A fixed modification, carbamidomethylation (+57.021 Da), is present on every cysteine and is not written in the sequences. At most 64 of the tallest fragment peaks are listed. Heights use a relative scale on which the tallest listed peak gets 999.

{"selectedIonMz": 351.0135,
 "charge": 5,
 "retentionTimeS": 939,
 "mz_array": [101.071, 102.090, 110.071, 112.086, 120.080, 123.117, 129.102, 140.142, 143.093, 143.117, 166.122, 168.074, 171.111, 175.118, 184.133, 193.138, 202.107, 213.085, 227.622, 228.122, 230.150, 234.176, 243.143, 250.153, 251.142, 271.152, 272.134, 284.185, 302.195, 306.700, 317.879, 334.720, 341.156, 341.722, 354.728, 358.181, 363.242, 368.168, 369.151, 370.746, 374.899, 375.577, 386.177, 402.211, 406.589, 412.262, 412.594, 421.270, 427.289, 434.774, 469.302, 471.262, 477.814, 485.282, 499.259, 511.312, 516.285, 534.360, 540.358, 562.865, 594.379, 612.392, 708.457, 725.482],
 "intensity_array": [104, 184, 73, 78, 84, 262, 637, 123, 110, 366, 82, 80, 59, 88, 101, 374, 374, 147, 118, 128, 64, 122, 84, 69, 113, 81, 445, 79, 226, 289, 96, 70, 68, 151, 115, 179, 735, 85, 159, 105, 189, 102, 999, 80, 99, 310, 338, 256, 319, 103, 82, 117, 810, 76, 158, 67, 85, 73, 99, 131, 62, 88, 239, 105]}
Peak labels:
725.48 → y(6)
363.24 → y(6)^2+
427.29 → y(7)^2+
477.81 → y(8)^2+
534.36 → y(9)^2+
562.87 → y(10)^2+
375.58 → y(10)^3+
272.13 → b(2)
386.18 → b(3)
499.26 → b(4)
540.36 → y(4)-NH3
708.46 → y(6)-NH3
354.73 → y(6)-NH3^2+
469.30 → y(8)-NH3^2+
368.17 → b(3)-H2O
369.15 → b(3)-NH3
358.18 → a(3)
143.12 → internal GI-CO
171.11 → internal GI
230.15 → internal TK
594.38 → internal PAIRR
101.07 → imm Q
112.09 → imm R-NH3
Potential peptides:
1. RDNIQGITKPAIRRL 0.99
Monoisotopic mass: 1750.0326 Da | Mass error: -0.8 ppm | Matched intensity: 47% | Bonds covered: 8 of 14 | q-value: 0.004 | Protein: Histone H4 (H4C1, P62805) | Residues: 24-38 | Precursor neutral mass: 1750.031 Da

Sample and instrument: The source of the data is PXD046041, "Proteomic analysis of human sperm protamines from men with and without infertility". Material from Homo sapiens was analysed. Sample details: material: sperm; extract: acid-extracted protamines, gel bands of protamine 1 and 2. The proteins were cleaved with chymotrypsin. MS instrument: Orbitrap Fusion Lumos.